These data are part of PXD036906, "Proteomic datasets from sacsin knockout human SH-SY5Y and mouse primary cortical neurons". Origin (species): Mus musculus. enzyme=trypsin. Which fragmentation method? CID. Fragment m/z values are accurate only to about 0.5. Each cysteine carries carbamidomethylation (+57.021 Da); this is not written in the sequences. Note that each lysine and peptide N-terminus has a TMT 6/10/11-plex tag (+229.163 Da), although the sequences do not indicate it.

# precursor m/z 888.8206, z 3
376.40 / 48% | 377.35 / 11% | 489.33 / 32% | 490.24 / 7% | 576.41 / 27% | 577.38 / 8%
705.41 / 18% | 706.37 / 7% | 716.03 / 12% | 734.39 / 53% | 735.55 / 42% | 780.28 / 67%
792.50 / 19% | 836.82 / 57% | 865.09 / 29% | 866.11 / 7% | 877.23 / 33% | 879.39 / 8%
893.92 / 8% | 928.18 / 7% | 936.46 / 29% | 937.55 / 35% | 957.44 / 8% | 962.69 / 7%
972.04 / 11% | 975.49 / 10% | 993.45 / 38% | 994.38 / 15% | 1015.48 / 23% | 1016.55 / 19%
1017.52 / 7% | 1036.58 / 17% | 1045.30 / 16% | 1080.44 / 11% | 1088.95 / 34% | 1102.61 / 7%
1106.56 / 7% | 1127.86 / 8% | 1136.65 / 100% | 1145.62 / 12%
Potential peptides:
1. DEFLPALSLQSGALGGSSESLK: 99%
PTMs: only the fixed ones | Calculated monoisotopic mass: 2663.4424 Da | Mass error: -0.9 ppm | Share of listed intensity explained: 67% | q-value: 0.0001 | From protein: Ankyrin-2 (Ank2, Q8C8R3) | Measured neutral mass: 2663.440 Da | Order taken from the database: D1-L4, P5-L7, L9-S11, G12-A13
Assignments: 376.40 (y1) | 489.33 (y2) | 576.41 (y3) | 705.41 (y4) | 792.50 (y5) | 879.39 (y6) | 936.46 (y7) | 993.45 (y8) | 1106.56 (y9) | 734.39 (b4) | 1015.48 (b7) | 1102.61 (b8) | 716.03 (b11++) | 780.28 (b13++) | 836.82 (b14++) | 865.09 (b15++) | 893.92 (b16++) | 1045.30 (b19++) | 1088.95 (b20++) | 975.49 (y8-H2O) | 928.18 (b17-H2O++) | 377.35 (y1 13C) | 490.24 (y2 13C) | 577.38 (y3 13C) | 994.38 (y8 13C) | 1016.55 (b7 13C)